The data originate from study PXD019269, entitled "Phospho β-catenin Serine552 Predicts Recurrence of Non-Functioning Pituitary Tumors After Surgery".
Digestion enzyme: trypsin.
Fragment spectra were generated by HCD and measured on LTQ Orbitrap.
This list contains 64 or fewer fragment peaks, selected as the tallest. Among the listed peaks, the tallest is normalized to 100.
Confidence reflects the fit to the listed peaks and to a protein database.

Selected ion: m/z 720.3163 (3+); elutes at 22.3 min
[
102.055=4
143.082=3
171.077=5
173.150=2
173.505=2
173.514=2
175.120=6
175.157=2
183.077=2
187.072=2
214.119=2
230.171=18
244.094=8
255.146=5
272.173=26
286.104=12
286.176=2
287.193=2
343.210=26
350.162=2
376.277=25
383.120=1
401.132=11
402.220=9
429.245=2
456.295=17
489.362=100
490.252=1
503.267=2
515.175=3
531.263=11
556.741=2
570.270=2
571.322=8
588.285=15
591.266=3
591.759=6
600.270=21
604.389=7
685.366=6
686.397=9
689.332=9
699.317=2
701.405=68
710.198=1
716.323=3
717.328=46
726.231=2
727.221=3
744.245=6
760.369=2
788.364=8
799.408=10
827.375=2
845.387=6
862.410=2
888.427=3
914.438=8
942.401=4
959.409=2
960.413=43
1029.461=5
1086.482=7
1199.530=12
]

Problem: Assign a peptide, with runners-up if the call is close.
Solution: [TMT6plex]-GDEGEAGDP[Oxidation]GDDNNDIAPR
P(correct): 90%
Alternative assignments: -

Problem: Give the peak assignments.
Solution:
102.055 E immonium
143.082 internal P[Oxidation]G-CO
171.077 internal P[Oxidation]G
175.120 y(1)
187.072 internal EG
230.171 tag ion
244.094 internal AGD
255.146 y(2)-NH3
272.173 y(2)
286.104 internal GDP[Oxidation]
287.193 b(1)
343.210 y(3)
401.132 internal DP[Oxidation]GD
402.220 b(2)
456.295 y(4)
503.267 a(3)
515.175 internal P[Oxidation]GDDN
531.263 b(3)
570.270 b(4)-H2O
571.322 y(5)
588.285 b(4)
591.266 y(11)-H2O(2+)
591.759 y(11)-NH3(2+)
600.270 y(11)(2+)
685.366 y(6)
689.332 a(5)
699.317 b(5)-H2O
717.328 b(5)
760.369 a(6)
788.364 b(6)
799.408 y(7)
827.375 b(7)-H2O
845.387 b(7)
914.438 y(8)
942.401 b(8)-H2O
960.413 b(8)
1029.461 y(9)
1086.482 y(10)
1199.530 y(11)

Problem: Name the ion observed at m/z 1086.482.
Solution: At m/z 1086.482: y(10), corresponding to the last 10 residues (GDDNNDIAPR), charge 1+.

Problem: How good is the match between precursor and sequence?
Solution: From the calculated m/z, 720.3156, an error of +1.0 ppm follows.

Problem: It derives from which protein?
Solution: Collagen alpha-1(VI) chain (COL6A1, P12109), residues 547 to 565.

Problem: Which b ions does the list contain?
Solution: b1, b2, b3, b4, b5, b6, b7 and b8.